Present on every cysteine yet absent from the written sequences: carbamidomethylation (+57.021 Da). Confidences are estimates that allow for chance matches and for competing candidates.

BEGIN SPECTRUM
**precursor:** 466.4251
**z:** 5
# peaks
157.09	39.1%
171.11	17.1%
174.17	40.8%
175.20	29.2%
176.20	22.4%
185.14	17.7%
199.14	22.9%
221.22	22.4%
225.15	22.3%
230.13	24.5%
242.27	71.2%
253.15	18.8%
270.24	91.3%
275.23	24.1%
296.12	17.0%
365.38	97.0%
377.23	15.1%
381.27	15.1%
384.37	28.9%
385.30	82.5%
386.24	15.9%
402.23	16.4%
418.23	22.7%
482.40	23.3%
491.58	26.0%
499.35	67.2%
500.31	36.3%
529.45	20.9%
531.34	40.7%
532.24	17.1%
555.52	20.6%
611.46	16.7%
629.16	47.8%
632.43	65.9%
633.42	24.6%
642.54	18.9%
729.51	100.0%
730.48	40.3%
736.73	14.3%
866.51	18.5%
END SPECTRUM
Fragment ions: 175.20 = y1 +R | 418.23 = y3 +NE | 531.34 = y4 +L | 632.43 = y5 +T | 729.51 = y6 +P | 365.38 = y6++ | 866.51 = y7 +H | 555.52 = y9++ +KD | 629.16 = y10++ +F | 736.73 = y12++ +SQ | 529.45 = y13+++ +N | 270.24 = b2 +RI | 385.30 = b3 +N[+0.9840] | 499.35 = b4 +N | 157.09 = y1-H2O | 253.15 = b2-NH3 | 242.27 = a2 | 491.58 = y12+++ or y8++ | 386.24 = b3 iso1 | 532.24 = y4 iso1 | 633.42 = y5 iso1 | 730.48 = y6 iso1
Putative peptide: RIN[+0.9840]NEDNSQFKDHPTLNER (confidence 45%); alternatively RINN[+0.9840]EDNSQFKDHPTLNER (confidence 40%); alternatively RINNEDN[+0.9840]SQFKDHPTLNER (confidence 5%)
Too few site-determining ions to place the modification firmly.
From protein: Serine/threonine-protein kinase tousled-like 1 (TLK1, Q9UKI8) | Neutral mass: 2327.089 Da

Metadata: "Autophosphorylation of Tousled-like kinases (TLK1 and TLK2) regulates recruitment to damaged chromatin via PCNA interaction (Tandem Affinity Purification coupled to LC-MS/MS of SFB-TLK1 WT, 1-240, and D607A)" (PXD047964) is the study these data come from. The specimen is from Homo sapiens. Recorded for this sample: strain: HEK293T; material: cells; treatment: tandem affinity purification with SFB-TLK1 bait; extract: streptavidin and S-protein affinity purified complexes. enzyme=trypsin. Instrument used: Orbitrap Fusion Lumos. Fragment m/z values are accurate only to about 0.5.